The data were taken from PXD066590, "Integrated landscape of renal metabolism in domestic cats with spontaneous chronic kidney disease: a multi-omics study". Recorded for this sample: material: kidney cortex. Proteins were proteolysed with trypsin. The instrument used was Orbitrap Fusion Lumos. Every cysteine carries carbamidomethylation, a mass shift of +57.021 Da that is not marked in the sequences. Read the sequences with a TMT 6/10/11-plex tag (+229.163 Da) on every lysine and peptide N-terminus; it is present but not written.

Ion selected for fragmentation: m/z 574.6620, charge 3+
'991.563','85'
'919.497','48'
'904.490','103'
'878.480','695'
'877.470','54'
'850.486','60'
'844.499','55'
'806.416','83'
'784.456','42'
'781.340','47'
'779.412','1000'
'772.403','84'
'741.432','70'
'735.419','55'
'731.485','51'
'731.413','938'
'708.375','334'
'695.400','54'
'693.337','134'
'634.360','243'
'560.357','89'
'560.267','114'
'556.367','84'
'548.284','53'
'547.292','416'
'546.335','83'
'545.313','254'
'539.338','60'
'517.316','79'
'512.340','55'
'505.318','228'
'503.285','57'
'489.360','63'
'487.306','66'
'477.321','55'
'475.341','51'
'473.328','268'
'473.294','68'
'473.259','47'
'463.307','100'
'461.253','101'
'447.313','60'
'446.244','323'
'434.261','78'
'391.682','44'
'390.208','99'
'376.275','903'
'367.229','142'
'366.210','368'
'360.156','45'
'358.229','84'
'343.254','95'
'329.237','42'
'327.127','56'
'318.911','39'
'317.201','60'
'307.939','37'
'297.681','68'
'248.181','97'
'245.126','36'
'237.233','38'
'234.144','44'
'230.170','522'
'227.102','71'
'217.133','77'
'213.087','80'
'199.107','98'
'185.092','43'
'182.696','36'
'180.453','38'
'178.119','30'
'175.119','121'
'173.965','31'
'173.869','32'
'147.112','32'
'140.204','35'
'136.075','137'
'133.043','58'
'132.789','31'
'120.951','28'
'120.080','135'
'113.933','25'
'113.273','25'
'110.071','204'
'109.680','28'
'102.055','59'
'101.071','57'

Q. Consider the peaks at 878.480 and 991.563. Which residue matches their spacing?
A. gap=113.083; residue=leucine or isoleucine (L/I); residue mass=113.084

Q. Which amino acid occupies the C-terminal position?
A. That is lysine (K).

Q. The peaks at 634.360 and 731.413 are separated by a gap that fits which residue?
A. For a gap of 97.053, the match is proline (P), with residue mass 97.053.

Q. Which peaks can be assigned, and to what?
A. 376.275 [y1 +K] | 505.318 [y2 +E] | 634.360 [y3 +E] | 731.413 [y4 +P] | 366.210 [y4++] | 844.499 [y5 +I] | 446.244 [b2 +DT] | 545.313 [b3 +V] | 708.375 [b4 +Y] | 779.412 [b5 +A] | 878.480 [b6 +V] | 991.563 [b7 +I] | 487.306 [y2-H2O] | 317.201 [a1] | 517.316 [a3] | 850.486 [a6] | 199.107 [internal PE-CO] | 227.102 [internal PE] | 102.055 [E immonium] | 136.075 [Y immonium] | 230.170 [intact tag]

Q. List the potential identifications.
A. DTVYAVIPEEK (near certain, 99%)

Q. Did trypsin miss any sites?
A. No, none.

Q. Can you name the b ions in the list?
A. b2, b3, b4, b5, b6 and b7.

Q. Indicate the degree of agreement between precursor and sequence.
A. m/z (calc) = 574.6624; error = -0.7 ppm.